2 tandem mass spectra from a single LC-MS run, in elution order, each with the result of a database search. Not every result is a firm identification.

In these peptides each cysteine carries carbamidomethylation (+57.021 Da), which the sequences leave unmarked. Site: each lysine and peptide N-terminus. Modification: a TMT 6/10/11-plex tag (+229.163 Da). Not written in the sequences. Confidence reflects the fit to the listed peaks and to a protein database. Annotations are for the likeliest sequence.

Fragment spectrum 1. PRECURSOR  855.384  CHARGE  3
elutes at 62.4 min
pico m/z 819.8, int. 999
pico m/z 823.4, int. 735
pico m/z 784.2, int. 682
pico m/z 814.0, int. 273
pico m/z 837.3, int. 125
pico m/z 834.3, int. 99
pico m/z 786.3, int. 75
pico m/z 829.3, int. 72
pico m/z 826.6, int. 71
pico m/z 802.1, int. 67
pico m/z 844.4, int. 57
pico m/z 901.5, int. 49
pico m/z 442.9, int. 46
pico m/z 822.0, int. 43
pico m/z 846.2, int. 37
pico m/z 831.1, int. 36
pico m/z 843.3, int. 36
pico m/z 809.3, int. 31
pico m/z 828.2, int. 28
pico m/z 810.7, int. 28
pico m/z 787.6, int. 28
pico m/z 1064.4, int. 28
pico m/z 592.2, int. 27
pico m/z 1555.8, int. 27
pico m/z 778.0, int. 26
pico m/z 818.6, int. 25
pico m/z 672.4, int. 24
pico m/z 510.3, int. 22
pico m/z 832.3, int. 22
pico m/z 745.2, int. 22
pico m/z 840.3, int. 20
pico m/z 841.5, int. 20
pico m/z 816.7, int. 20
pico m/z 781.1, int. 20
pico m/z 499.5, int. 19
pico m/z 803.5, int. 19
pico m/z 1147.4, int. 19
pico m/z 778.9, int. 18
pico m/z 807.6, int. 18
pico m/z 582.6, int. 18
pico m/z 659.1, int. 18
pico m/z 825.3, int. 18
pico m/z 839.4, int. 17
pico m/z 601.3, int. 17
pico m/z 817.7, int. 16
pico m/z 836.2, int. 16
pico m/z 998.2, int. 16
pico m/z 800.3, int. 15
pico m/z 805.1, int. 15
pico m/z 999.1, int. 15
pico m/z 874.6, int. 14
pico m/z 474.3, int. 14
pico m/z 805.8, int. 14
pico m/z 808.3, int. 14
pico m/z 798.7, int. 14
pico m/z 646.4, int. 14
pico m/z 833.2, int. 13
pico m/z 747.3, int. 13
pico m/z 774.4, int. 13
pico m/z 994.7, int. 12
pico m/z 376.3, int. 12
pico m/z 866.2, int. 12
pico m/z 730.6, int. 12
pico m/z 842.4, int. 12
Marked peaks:
y12(2+) 784.2
b4 672.4
b5 786.3
b13(2+) 823.4
y6-NH3 901.5
Proposed sequence: EVTINPDTTCGNDW(diox)VCEHR [40%]
Measured neutral mass: 2563.130 Da

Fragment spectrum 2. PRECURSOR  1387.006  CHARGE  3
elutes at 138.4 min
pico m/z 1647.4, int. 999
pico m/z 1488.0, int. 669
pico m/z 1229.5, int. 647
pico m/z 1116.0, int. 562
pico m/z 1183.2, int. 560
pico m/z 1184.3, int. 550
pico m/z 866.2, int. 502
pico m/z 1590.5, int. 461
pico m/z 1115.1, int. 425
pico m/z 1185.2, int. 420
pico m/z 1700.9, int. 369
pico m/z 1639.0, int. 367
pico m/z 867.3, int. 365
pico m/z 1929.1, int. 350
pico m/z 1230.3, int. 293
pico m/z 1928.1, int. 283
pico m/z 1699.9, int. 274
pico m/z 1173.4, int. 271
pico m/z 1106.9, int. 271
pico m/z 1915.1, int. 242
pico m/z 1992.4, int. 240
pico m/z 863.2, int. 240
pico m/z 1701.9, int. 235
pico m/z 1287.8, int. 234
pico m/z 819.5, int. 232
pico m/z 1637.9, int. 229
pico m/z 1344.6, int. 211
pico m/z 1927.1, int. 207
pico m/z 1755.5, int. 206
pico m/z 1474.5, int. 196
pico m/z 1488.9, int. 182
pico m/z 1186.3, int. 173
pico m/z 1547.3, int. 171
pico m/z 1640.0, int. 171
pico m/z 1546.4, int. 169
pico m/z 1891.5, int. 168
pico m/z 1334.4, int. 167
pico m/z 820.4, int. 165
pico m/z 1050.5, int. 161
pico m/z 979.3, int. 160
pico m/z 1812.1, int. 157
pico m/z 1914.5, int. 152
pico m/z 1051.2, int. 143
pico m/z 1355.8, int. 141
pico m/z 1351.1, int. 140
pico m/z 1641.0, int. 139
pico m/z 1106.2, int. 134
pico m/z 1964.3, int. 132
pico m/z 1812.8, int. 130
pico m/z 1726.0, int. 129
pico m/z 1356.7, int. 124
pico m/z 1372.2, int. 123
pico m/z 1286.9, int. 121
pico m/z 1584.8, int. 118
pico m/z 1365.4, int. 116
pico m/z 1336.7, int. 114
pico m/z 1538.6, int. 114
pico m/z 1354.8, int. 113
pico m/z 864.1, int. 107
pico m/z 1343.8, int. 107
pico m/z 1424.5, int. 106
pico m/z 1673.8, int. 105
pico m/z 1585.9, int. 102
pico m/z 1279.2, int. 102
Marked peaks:
y7 1183.2
y9 1637.9
y9(2+) 819.5
y10(2+) 863.2
y13(2+) 1050.5
y14(2+) 1115.1
y16(2+) 1229.5
y17(2+) 1286.9
y29(2+) 1914.5
b6 866.2
b13 1584.8
b14 1699.9
b15 1812.8
b13 13C 1585.9
Proposed sequence: VGYTTDISGTSCIDLDECSQSPKPCNYICK as its M+3 isotope [45%]; VGYTTDISGTSCIDLDECSQ(deam)SPKPCNYICK as its M+2 isotope [25%]; VGYTTDISGTSCIDLDECSQSPKPCN(deam)YICK as its M+2 isotope [20%]
The extra dalton could be deamidation or an isotope peak.
Measured neutral mass: 4157.996 Da (M+3 peak)

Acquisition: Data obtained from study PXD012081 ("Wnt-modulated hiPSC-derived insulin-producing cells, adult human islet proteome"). The sample was taken from Homo sapiens. Conditions of this sample: run type: fraction series; material: hiPSC-derived pancreatic endocrine cells and adult pancreatic islets (mixed in TMT pool); extract: basic pH reversed-phase peptide fraction. The enzyme used for digestion was trypsin. For these measurements the instrument was Orbitrap Fusion and fragmentation was done by CID. Fragment masses are of low resolution, good to about 0.5 m/z.